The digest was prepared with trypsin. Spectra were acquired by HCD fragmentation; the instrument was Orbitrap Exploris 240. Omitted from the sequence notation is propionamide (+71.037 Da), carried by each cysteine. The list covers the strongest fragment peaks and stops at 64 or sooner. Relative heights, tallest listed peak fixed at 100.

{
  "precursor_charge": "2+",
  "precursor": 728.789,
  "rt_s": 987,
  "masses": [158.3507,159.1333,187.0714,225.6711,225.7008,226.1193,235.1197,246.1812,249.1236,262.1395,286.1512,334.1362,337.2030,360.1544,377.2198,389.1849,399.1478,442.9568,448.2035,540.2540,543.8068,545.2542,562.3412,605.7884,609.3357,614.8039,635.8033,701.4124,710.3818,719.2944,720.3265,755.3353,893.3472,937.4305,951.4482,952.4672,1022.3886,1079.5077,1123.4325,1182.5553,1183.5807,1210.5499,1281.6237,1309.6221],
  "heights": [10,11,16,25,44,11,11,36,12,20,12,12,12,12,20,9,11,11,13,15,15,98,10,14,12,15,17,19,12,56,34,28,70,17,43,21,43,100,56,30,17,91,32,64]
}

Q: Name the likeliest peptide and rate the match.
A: ADFTECCPADDK
Match confidence: firm

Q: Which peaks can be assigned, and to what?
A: 262.1395 [y2]; 448.2035 [y4]; 545.2542 [y5]; 719.2944 [y6]; 360.1544 [y6++]; 893.3472 [y7]; 1022.3886 [y8]; 1123.4325 [y9]; 187.0714 [b2]; 334.1362 [b3]; 399.1478 [int(PADD)]

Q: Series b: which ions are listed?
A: b2 and b3.

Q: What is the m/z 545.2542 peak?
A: The signal at m/z 545.2542 is annotated y5: the last 5 residues (PADDK), charge 1+.

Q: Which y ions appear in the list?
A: y2, y4, y5, y6, y7, y8 and y9.

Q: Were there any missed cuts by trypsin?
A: It has none.